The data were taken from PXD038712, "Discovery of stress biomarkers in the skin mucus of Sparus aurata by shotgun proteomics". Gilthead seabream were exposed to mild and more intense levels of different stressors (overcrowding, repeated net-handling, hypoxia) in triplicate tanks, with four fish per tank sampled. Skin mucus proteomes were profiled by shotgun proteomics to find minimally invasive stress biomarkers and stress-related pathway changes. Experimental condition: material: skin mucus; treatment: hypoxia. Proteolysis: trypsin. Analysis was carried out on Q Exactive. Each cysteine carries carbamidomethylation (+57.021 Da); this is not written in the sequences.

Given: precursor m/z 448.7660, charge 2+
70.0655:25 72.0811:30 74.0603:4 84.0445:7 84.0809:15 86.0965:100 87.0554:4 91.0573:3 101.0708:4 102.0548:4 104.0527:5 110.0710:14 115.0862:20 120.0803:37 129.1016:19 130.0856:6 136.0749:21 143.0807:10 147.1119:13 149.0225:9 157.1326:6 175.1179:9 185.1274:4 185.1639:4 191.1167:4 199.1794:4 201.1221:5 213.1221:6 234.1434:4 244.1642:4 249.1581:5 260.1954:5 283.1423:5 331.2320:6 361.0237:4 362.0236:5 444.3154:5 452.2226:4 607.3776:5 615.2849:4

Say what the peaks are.
147.11 = y(1) +K, 260.20 = y(2) +L, 331.23 = y(3) +A, 444.32 = y(4) +I, 607.38 = y(5) +Y, 143.08 = b(2) +AA, 129.10 = y(1)-18, 130.09 = y(1)-17, 115.09 = a(2), 157.13 = int. IA-28, 185.13 = int. IA, 84.08 = immonium K-17, 86.10 = immonium L/I, 120.08 = immonium F, 136.07 = immonium Y

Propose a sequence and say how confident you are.
#1 AAFYIALK	secure, 99%

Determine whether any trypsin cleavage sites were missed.
Zero.

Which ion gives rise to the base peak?
The peak at m/z 86.0965 is assigned to immonium L/I, which represents the immonium ion of leucine or isoleucine.

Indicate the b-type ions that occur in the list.
b2.

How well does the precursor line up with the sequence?
The expected m/z is 448.7656, making the error +0.8 ppm.